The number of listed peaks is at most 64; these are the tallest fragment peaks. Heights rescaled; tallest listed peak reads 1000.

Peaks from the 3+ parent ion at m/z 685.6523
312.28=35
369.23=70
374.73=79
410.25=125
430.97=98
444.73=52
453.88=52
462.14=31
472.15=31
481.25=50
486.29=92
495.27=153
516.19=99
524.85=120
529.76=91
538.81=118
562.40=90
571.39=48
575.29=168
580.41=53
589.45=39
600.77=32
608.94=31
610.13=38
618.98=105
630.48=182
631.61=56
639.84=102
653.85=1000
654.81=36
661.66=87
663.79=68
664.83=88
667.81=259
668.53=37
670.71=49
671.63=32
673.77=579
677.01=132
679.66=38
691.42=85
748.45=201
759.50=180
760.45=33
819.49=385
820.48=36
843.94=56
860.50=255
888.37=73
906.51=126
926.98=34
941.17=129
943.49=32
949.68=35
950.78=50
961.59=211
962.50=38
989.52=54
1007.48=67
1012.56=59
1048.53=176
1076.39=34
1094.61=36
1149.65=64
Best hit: (+229.16)-NSMEGASTSTTENFGHR (secure)
Theoretical neutral mass: 2053.9326 Da
Protein match: F-box only protein 11 (FBXO11, Q86XK2)
Species: Homo sapiens
Ions assigned: y12^2 653.85; b6 819.49; y7 860.50; y8 961.59; b5 748.45; y5 630.48; y6 759.50; y9 1048.53; y10^2 575.29; b8-H2O^2 495.27; b16^2 941.17; b7 906.51; b6^2 410.25; y9^2 524.85; b9-H2O^2 538.81; y11^2 618.98; b11-H2O^2 639.84; y7^2 or y12-H2O^3 430.97; b3 562.40; b4 691.42; y3 369.23; b8 1007.48; y10 1149.65; y5 M+1 631.61; b14^2 843.94; b8-H2O 989.52; y8^2 481.25; b10-H2O^2 589.45; y8 M+1 962.50; b6 M+1 820.48; b9 1094.61; y2 312.28; y6 M+1 760.45; y8-H2O 943.49

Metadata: Species: Homo sapiens. Sample conditions: run type: fraction series; strain: Jurkat; material: cells; health: T-cell acute lymphoblastic leukemia cell line; time: 4 hours; tmt channels: vehicle (DMSO) x3, ALV1 1 µM, ALV2 1 µM; fraction: 20. Proteins were proteolysed with trypsin. Note that the data were acquired on Orbitrap Fusion Lumos with CID fragmentation. The fragment scans are low resolution (about ±0.5 m/z).